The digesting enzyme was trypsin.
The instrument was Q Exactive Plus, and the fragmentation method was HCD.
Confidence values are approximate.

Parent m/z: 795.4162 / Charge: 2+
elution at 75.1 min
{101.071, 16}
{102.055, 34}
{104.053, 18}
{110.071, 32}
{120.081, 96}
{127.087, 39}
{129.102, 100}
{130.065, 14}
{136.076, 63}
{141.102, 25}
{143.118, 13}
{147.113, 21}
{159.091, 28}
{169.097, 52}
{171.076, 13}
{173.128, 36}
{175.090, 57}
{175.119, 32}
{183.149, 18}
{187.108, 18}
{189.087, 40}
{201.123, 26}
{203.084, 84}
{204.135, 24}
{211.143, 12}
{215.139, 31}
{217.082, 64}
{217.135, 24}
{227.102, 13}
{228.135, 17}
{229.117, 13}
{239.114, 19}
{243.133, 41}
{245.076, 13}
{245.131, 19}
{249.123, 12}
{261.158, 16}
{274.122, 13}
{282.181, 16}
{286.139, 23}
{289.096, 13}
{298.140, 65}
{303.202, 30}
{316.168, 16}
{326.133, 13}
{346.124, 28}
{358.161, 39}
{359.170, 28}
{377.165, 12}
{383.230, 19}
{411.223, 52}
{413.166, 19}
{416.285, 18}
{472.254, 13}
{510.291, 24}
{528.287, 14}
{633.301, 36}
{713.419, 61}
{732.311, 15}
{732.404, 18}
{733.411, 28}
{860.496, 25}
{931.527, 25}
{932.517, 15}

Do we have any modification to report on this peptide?
Modifications to report: none.

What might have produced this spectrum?
AMLEDVAFPAEIVGK (confident, 99%)

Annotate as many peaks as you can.
102.055 (immonium E) | 104.053 (immonium M) | 120.081 (immonium F) | 129.102 (y1-H2O) | 147.113 (y1) | 175.090 (a2) | 187.108 (y2-NH3) | 203.084 (b2) | 204.135 (y2) | 286.139 (int DVA) | 298.140 (int PAE) | 303.202 (y3) | 316.168 (b3) | 358.161 (int LED) | 411.223 (int PAEI) | 416.285 (y4) | 510.291 (int PAEIV) | 713.419 (y7) | 860.496 (y8) | 931.527 (y9)